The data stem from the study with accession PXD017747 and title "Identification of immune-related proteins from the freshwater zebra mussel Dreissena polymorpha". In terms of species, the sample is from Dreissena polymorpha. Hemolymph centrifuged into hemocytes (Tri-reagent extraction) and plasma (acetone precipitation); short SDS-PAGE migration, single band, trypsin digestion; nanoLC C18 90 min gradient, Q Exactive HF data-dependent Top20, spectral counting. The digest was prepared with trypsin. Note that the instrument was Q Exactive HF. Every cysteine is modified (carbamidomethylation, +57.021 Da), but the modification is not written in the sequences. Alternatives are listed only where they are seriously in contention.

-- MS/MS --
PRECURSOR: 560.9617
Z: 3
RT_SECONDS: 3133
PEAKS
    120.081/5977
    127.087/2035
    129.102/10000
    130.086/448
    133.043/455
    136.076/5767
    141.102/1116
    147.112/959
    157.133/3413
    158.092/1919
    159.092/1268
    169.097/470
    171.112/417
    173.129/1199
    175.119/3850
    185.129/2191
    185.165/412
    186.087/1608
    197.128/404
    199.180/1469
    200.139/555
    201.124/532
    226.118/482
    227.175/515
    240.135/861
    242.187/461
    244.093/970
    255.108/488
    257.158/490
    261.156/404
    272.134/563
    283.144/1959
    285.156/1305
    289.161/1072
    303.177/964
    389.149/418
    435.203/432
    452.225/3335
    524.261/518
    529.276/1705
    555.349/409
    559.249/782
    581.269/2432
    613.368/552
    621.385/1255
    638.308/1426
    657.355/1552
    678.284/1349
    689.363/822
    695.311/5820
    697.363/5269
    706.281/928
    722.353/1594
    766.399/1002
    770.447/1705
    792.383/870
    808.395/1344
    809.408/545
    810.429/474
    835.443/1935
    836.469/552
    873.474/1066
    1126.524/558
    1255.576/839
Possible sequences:
1. LAIKEGFNINEYNR	0.99
Modified residues: none
Molecular formula: C75H117N21O23
Precursor mass error: +0.1 ppm
Matched intensity: 44%
Backbone bonds with an ion: 9 of 13
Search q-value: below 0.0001
Protein match: Calcium uniporter protein (DPMN_035706, A0A9D4RN81)
Position in protein: 289-302
Species: Dreissena polymorpha
Measured neutral mass: 1679.863 Da
Fragment assignments: immonium F 120.081, y5 695.311, immonium Y 136.076, y1 175.119, a2 157.133, y3 452.225, y4 581.269, b2 185.129, y1-17 158.092, y5-17 678.284, y6 808.395, y2 289.161, b8 873.474, int NE 244.093, y10 1255.576, y2-17 272.134, y9 1126.524, int IK 242.187, y3-17 435.203, b5 555.349